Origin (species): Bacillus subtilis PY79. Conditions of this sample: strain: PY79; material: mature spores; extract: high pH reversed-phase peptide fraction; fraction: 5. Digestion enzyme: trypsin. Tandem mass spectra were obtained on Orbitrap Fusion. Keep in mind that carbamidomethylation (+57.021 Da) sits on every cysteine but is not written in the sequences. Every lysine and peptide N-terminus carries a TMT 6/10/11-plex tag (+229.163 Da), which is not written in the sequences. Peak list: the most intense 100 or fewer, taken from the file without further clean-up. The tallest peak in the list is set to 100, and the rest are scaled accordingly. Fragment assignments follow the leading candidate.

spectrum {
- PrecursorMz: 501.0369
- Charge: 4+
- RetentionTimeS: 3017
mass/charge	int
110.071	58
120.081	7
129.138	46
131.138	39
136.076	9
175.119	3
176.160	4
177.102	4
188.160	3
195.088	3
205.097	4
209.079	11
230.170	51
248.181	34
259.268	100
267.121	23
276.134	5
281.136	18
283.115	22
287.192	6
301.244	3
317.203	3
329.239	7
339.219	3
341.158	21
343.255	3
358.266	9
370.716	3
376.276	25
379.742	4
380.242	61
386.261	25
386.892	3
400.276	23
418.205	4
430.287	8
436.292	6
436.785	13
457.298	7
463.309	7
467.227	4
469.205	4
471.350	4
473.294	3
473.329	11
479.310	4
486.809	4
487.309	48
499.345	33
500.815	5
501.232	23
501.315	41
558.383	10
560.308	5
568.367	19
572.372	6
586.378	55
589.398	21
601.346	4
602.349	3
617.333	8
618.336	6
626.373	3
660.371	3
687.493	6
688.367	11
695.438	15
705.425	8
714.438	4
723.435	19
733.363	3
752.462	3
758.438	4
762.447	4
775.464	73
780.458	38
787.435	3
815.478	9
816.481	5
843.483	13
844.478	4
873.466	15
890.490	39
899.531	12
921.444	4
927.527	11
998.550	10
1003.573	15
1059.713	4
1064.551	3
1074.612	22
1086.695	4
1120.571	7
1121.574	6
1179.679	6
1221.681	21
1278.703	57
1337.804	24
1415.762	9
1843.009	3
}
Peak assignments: 775.46 y5, 110.07 H immonium, 1278.70 y10, 586.38 b4, 230.17 cleaved tag, 129.14 reporter ion, 890.49 y6, 131.14 reporter ion, 780.46 b6, 499.35 b3, 376.28 y1, 386.26 b2, 1074.61 y8, 1221.68 y9, 589.40 y3, 568.37 b4-H2O, 723.44 b5, 695.44 a5, 873.47 y6-NH3, 1003.57 y7, 899.53 a7, 927.53 b7, 558.38 a4, 1415.76 y11, 358.27 a2, 705.43 b5-H2O, 120.08 F immonium, 572.37 y3-NH3, 287.19 b1, 276.13 internal-GFA, 471.35 a3, 205.10 internal-GF, 762.45 b6-H2O, 177.10 internal-GF-CO, 758.44 y5-NH3, 752.46 a6, 195.09 internal-HG
Match: GVLSHGFALDGEGRK
ID confidence: 99%
PTMs: only the fixed ones; Formula: C83[13C]8H147N23[15N]2O25; Mass error: -1.2 ppm; Explained intensity: 53%; Organism: Bacillus subtilis; Residues whose order the peaks leave open: G11-E12, G13-R14